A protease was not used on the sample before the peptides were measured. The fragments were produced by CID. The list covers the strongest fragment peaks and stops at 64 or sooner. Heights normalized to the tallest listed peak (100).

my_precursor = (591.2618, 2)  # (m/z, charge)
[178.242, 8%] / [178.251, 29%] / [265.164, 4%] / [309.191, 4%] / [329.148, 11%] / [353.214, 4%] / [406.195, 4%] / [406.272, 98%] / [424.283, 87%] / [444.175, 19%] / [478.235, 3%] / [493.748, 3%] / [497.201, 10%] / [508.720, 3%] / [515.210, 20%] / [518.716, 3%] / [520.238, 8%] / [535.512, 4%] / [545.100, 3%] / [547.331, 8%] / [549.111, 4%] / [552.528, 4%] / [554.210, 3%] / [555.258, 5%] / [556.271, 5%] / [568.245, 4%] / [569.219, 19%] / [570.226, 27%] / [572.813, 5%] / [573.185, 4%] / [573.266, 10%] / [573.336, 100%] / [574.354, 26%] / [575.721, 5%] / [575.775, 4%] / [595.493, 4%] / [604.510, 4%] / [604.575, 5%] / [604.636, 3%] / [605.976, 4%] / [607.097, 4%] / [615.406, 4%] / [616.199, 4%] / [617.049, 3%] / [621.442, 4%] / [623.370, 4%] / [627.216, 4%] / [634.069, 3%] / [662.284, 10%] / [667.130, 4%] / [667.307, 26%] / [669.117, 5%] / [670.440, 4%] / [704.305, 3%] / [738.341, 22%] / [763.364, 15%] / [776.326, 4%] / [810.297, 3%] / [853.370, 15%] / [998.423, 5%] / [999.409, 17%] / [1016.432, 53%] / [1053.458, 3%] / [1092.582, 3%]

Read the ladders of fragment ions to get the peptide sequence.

Precursor neutral mass is 1180.509 Da (m/z 591.2618, charge state 2+).

y ions: C-terminus first, starting mass water plus a proton (19.018):
y2 329.148: +310.130 = perhaps F + Y (order unknown)
y3 444.175: +115.027 = D
y4 515.210: +71.035 = A
y5 662.284: +147.074 = F
y6 776.326: +114.042 = N
Interval from the last y ion to the full peptide (MH+): 405.19 = a gap that this step does not resolve

Reading the b ions from the N-terminus, with a proton (1.007) as the start:
b 406.195: +405.188 = a gap that this step does not resolve
b 520.238: +114.043 = N
b 667.307: +147.069 = F
b 738.341: +71.034 = A
b 853.370: +115.029 = D
b 1016.432: +163.062 = Y
Beyond the last b ion, up to the whole peptide (MH+, less water): 147.07 = F

That gives <405.188>NFADYF; these steps do not settle the rest.

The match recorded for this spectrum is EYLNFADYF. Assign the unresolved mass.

The gap of 405.188 is EYL, calculated 405.190.
The whole peptide comes to 1180.508 Da, against 1180.509 measured.

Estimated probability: 0.99
Assigned peaks: 1016.432 -> b8 | 667.307 -> b5 | 738.341 -> b6 | 515.210 -> y4 | 444.175 -> y3 | 999.409 -> b8-17 | 853.370 -> b7 | 329.148 -> y2 | 662.284 -> y5 | 497.201 -> y4-18 | 520.238 -> b4 | 998.423 -> b8-18 | 776.326 -> y6 | 406.195 -> b3